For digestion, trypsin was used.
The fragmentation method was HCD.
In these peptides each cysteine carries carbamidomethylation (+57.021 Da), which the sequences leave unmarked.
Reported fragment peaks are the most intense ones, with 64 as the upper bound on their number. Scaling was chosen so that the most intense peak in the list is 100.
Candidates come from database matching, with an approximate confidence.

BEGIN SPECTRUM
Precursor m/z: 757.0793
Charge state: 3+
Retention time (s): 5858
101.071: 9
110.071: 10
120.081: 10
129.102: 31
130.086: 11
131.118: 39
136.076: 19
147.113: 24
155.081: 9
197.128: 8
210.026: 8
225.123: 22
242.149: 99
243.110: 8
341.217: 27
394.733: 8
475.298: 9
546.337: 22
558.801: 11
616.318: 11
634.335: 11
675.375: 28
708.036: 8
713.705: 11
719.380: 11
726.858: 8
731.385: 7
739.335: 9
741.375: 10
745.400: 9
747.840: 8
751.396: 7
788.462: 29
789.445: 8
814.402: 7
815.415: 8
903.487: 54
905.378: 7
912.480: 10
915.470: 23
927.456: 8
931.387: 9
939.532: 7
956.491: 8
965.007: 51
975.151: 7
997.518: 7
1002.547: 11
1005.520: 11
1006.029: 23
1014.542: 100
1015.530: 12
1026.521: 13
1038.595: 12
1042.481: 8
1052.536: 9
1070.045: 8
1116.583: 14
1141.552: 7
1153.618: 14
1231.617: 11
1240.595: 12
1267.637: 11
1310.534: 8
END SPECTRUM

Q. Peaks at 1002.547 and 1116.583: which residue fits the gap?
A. The gap equals 114.036 and corresponds to asparagine (N), which has a residue mass of 114.043.

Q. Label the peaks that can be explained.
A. y1 +K = 147.113; y4 +ATR = 475.298; y5 +A = 546.337; y6 +E = 675.375; y7 +L = 788.462; y7^2 = 394.733; y8 +D = 903.487; y9 +V = 1002.547; y10 +N = 1116.583; y10^2 = 558.801; y11 +D = 1231.617; y11^2 = 616.318; y18^2 = 915.470; y19^2 +V = 965.007; y20^2 +V = 1014.542; y21^3 +Q = 719.380; b2 +LQ = 242.149; b3 +V = 341.217; b10 = 939.532; b11 +V = 1038.595; b12 +D = 1153.618; b13^2 +N = 634.335; b15^2 +VD = 741.375; y1-H2O = 129.102; y1-NH3 = 130.086; y19-NH3^2 = 956.491; y20-H2O^2 = 1005.520; y20-NH3^2 = 1006.029; y21-NH3^2 = 1070.045; b2-NH3 = 225.123; precursor-NH3^3 = 751.396; imm(Q) = 101.071

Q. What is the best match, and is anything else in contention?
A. LQVVGRAGTGVDNVDLEAATRK (99%)